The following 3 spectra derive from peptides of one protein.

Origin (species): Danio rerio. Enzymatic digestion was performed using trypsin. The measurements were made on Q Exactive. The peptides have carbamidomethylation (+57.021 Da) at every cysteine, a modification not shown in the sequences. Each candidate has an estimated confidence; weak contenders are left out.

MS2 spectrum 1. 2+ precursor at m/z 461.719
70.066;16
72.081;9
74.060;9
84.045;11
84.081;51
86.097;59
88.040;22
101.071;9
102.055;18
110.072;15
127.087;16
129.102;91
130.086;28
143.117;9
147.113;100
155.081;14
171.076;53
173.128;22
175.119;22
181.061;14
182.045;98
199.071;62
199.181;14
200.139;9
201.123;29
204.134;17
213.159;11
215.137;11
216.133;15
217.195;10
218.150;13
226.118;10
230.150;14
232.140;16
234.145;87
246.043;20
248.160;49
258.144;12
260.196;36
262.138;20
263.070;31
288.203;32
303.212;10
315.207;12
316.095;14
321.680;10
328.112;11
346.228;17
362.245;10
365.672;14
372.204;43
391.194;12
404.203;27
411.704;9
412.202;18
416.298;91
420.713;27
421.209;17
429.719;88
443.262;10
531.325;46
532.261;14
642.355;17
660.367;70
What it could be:
* DM[Oxidation]EDLRK - confident, 99%
Peak assignments:
70.066;16 <?>
72.081;9 <?>
74.060;9 <?>
84.045;11 <E-H2O immonium>
84.081;51 <K-NH3 immonium>
86.097;59 <L/I immonium>
88.040;22 <a1>
101.071;9 <?>
102.055;18 <E immonium>
110.072;15 <?>
127.087;16 <?>
129.102;91 <y1-H2O>
130.086;28 <y1-NH3>
143.117;9 <?>
147.113;100 <y1>
155.081;14 <?>
171.076;53 <?>
173.128;22 <?>
175.119;22 <?>
181.061;14 <?>
182.045;98 <?>
199.071;62 <b2-CH4SO>
199.181;14 <?>
200.139;9 <?>
201.123;29 <?>
204.134;17 <?>
213.159;11 <?>
215.137;11 <?>
216.133;15 <?>
217.195;10 <?>
218.150;13 <?>
226.118;10 <?>
230.150;14 <?>
232.140;16 <?>
234.145;87 <?>
246.043;20 <?>
248.160;49 <?>
258.144;12 <?>
260.196;36 <?>
262.138;20 <?>
263.070;31 <b2>
288.203;32 <?>
303.212;10 <y2>
315.207;12 <?>
316.095;14 <?>
321.680;10 <y5-H2O++>
328.112;11 <b3-CH4SO>
346.228;17 <?>
362.245;10 <?>
365.672;14 <?>
372.204;43 <y6-CH4SO++>
391.194;12 <?>
404.203;27 <y6++>
411.704;9 <?>
412.202;18 <?>
416.298;91 <y3>
420.713;27 <?>
421.209;17 <?>
429.719;88 <prec-CH4SO++>
443.262;10 <?>
531.325;46 <y4>
532.261;14 <?>
642.355;17 <y5-H2O>
660.367;70 <y5>

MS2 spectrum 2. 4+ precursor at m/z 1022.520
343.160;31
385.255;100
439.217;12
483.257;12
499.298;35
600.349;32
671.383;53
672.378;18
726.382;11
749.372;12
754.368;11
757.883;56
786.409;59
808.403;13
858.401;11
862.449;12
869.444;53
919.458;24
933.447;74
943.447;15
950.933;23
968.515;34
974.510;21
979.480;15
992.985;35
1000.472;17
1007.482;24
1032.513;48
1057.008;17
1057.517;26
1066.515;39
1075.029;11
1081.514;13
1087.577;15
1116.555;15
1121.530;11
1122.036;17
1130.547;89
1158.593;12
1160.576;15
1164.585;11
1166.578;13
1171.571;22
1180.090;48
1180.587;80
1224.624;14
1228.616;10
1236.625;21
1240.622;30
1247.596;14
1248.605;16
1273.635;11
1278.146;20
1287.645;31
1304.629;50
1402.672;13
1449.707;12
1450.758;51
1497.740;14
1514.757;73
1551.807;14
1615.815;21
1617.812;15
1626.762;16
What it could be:
* VFLGQSIDNLHSHFQNFFQVITPLGSQVM[Oxidation]DATNPIR - confident, 99%
Peak assignments:
343.160;31 <int IDN>
385.255;100 <y3>
439.217;12 <?>
483.257;12 <int PLGSQ>
499.298;35 <y4>
600.349;32 <y5>
671.383;53 <y6>
672.378;18 <?>
726.382;11 <?>
749.372;12 <y14-NH3++>
754.368;11 <?>
757.883;56 <y14++>
786.409;59 <y7>
808.403;13 <y15++>
858.401;11 <?>
862.449;12 <?>
869.444;53 <y8-CH4SO>
919.458;24 <b16++>
933.447;74 <y8>
943.447;15 <?>
950.933;23 <?>
968.515;34 <y9-CH4SO>
974.510;21 <b9>
979.480;15 <?>
992.985;35 <b17++>
1000.472;17 <?>
1007.482;24 <?>
1032.513;48 <y9>
1057.008;17 <?>
1057.517;26 <b18-H2O++>
1066.515;39 <b18++>
1075.029;11 <?>
1081.514;13 <?>
1087.577;15 <b10>
1116.555;15 <?>
1121.530;11 <b19-H2O++>
1122.036;17 <b19-NH3++>
1130.547;89 <b19++>
1158.593;12 <?>
1160.576;15 <y10>
1164.585;11 <?>
1166.578;13 <?>
1171.571;22 <b20-NH3++>
1180.090;48 <b20++>
1180.587;80 <b20++ M+1>
1224.624;14 <b11>
1228.616;10 <?>
1236.625;21 <b21++>
1240.622;30 <y12-CH4SO>
1247.596;14 <y11>
1248.605;16 <y11 M+1>
1273.635;11 <?>
1278.146;20 <b22-H2O++>
1287.645;31 <?>
1304.629;50 <y12>
1402.672;13 <?>
1449.707;12 <?>
1450.758;51 <y14-CH4SO>
1497.740;14 <y14-NH3>
1514.757;73 <y14>
1551.807;14 <y15-CH4SO>
1615.815;21 <y15>
1617.812;15 <?>
1626.762;16 <?>

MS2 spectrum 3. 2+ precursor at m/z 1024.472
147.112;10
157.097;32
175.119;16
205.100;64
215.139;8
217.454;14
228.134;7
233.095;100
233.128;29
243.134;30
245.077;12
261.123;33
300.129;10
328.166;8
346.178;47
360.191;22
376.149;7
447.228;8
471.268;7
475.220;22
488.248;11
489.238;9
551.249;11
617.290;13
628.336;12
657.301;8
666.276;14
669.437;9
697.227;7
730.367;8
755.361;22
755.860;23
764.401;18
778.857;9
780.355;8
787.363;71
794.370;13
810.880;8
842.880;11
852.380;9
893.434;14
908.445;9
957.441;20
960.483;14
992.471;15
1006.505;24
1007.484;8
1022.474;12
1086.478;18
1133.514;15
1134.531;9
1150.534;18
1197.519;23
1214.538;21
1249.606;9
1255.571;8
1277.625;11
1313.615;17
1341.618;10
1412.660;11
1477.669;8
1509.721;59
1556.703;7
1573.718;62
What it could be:
* TMLEPYVQEYKDQM[Oxidation]EK - confident, 99%
Peak assignments:
147.112;10 <y1>
157.097;32 <?>
175.119;16 <?>
205.100;64 <a2>
215.139;8 <int LE-CO>
217.454;14 <?>
228.134;7 <int VQ>
233.095;100 <b2>
233.128;29 <int PY-CO>
243.134;30 <int LE>
245.077;12 <?>
261.123;33 <int PY>
300.129;10 <?>
328.166;8 <b3-H2O>
346.178;47 <b3>
360.191;22 <int PYV>
376.149;7 <?>
447.228;8 <a4>
471.268;7 <?>
475.220;22 <b4>
488.248;11 <int PYVQ>
489.238;9 <?>
551.249;11 <y4>
617.290;13 <int PYVQE>
628.336;12 <?>
657.301;8 <y10++>
666.276;14 <y5>
669.437;9 <?>
697.227;7 <?>
730.367;8 <y6-CH4SO>
755.361;22 <y12-CH4SO++>
755.860;23 <y12-CH4SO++ M+1>
764.401;18 <?>
778.857;9 <y12-NH3++>
780.355;8 <int PYVQEY>
787.363;71 <y12++>
794.370;13 <y6>
810.880;8 <?>
842.880;11 <y13-H2O++>
852.380;9 <?>
893.434;14 <y7-CH4SO>
908.445;9 <?>
957.441;20 <y7>
960.483;14 <?>
992.471;15 <prec-CH4SO++>
1006.505;24 <?>
1007.484;8 <?>
1022.474;12 <y8-CH4SO>
1086.478;18 <y8>
1133.514;15 <?>
1134.531;9 <?>
1150.534;18 <y9-CH4SO>
1197.519;23 <y9-NH3>
1214.538;21 <y9>
1249.606;9 <y10-CH4SO>
1255.571;8 <?>
1277.625;11 <?>
1313.615;17 <y10>
1341.618;10 <?>
1412.660;11 <y11-CH4SO>
1477.669;8 <?>
1509.721;59 <y12-CH4SO>
1556.703;7 <y12-NH3>
1573.718;62 <y12>

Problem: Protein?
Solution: Apolipoprotein A-Ib (apoa1b, A0A0R4IKF0).

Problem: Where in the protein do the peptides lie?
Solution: VFLGQSIDNLHSHFQNFFQVITPLGSQVMDATNPIR (64-99), DMEDLRK (105-111), TMLEPYVQEYKDQMEK (199-214).

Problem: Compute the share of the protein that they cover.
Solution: 23% coverage, from 59 of 257 residues.